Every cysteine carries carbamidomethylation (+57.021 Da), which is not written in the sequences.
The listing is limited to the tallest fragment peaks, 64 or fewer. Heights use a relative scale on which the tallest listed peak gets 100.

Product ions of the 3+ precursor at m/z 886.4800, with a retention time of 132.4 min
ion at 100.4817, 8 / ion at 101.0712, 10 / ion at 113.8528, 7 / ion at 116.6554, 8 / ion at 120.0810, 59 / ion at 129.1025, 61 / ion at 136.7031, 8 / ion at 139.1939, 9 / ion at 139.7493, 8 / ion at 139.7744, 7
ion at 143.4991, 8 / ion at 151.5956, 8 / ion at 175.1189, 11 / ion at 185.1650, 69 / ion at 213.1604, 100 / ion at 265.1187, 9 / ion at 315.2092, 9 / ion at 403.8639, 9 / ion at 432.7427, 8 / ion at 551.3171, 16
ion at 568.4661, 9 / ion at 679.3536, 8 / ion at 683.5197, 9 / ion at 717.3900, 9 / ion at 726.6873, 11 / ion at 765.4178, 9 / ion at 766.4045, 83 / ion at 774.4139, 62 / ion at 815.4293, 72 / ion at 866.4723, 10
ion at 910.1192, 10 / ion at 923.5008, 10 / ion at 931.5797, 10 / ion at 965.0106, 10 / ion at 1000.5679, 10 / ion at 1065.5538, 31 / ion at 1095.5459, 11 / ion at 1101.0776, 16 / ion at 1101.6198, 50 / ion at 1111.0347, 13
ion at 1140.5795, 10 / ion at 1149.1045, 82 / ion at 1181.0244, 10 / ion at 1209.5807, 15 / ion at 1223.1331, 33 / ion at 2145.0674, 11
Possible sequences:
* VIFPAAEDKDQDLITIIGKEDAVR at M+1, 80%
* VIFPAAEDKDQ[Deamidated]DLITIIGKEDAVR, 10%
A deamidated peptide is hard to tell from a heavier isotope of the unmodified one.
Source protein: Vigilin (HDLBP, Q00341); Residues: 761-784
Fragment ions (top candidate):
  101.0712 Q immonium
  120.0810 F immonium
  175.1189 y1
  185.1650 a2
  213.1604 b2
  551.3171 y10++
  717.3900 y6
  766.4045 y21+++
  774.4139 y7
  815.4293 y22+++
  965.0106 y17++
  1000.5679 y9
  1101.6198 y10
  1140.5795 y21-NH3++
  1149.1045 y21++

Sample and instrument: The sample derives from Homo sapiens. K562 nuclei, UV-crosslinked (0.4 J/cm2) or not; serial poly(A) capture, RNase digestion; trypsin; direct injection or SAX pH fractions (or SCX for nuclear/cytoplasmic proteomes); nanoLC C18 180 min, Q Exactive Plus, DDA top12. The sample: strain: K562; material: cytoplasmic fraction; extract: total protein; method: nanoLC-MS/MS Q Exactive Plus, data-dependent. Digestion was done with trypsin. Precursor fragmentation: HCD.